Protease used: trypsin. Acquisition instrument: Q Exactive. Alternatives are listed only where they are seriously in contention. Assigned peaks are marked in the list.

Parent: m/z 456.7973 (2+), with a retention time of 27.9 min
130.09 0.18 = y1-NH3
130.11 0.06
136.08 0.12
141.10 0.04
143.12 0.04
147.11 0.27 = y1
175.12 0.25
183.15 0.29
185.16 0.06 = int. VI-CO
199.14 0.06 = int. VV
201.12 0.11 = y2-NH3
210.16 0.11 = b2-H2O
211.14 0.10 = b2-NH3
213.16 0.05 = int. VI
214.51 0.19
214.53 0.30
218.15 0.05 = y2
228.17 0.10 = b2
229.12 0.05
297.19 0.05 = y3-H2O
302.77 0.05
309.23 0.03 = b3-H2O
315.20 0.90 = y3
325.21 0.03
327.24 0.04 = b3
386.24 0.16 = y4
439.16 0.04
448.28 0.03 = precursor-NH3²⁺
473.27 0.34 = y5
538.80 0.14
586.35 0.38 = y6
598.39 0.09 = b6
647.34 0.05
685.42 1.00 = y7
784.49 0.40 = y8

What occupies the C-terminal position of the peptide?
Lysine (K).

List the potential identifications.
KVVISAPAK
Reliability: near certain, 99%

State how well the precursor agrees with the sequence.
Theoretical m/z = 456.7975, thus error = -0.4 ppm.

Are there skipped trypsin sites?
1 (after K1).